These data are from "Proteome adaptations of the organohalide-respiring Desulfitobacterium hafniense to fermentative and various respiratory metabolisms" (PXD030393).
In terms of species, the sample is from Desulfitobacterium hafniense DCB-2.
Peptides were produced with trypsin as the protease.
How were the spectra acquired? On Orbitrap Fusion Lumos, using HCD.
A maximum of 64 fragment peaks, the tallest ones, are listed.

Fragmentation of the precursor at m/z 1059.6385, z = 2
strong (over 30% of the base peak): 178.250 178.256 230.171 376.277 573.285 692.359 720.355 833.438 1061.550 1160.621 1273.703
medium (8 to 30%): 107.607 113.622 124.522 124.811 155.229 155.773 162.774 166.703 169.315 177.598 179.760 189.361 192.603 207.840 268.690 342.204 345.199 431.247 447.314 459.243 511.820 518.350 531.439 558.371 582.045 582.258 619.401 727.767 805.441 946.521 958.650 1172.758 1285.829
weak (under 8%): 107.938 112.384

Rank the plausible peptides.
[TMT6plex]-DNNFLLDVILITAAK[TMT6plex]
Certainty: very strong

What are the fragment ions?
230.171 = whole tag | 342.204 = internal-LLD | 345.199 = b1 | 376.277 = y1 | 431.247 = a2 | 447.314 = y2 | 459.243 = b2 | 518.350 = y3 | 573.285 = b3 | 619.401 = y4 | 692.359 = a4 | 720.355 = b4 | 805.441 = a5 | 833.438 = b5 | 946.521 = b6 | 958.650 = y7 | 1061.550 = b7 | 1160.621 = b8 | 1172.758 = y9 | 1273.703 = b9 | 1285.829 = y10

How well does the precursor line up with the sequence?
Referenced to the computed m/z of 1059.6324, the error is +5.8 ppm.

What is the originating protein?
Transcriptional regulatory protein (Dhaf_1239, B8G181), residues 74 to 88.